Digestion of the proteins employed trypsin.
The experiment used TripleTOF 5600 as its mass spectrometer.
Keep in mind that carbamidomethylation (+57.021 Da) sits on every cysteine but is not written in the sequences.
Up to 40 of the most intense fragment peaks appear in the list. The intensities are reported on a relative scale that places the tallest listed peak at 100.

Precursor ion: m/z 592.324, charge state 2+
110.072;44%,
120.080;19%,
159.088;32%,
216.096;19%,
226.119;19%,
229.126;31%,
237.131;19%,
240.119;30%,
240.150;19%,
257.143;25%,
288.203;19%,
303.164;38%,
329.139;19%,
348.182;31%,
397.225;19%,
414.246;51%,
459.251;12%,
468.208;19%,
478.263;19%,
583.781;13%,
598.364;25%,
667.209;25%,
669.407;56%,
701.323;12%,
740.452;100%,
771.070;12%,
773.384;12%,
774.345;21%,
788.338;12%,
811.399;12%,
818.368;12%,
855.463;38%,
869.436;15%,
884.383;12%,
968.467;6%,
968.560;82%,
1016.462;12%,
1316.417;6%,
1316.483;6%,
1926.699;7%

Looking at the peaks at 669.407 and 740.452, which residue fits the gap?
Between the peaks lies a gap of 71.045, matching alanine (A), for which the residue mass is 71.037.

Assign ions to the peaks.
y4 = 414.246 | y6 = 598.364 | y7 = 669.407 | y8 = 740.452 | y9 = 855.463 | y10 = 968.560 | b2 = 216.096 | y2-NH3 = 229.126 | y4-NH3 = 397.225

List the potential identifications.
{"NTLDAAAIPAAR": 0.99}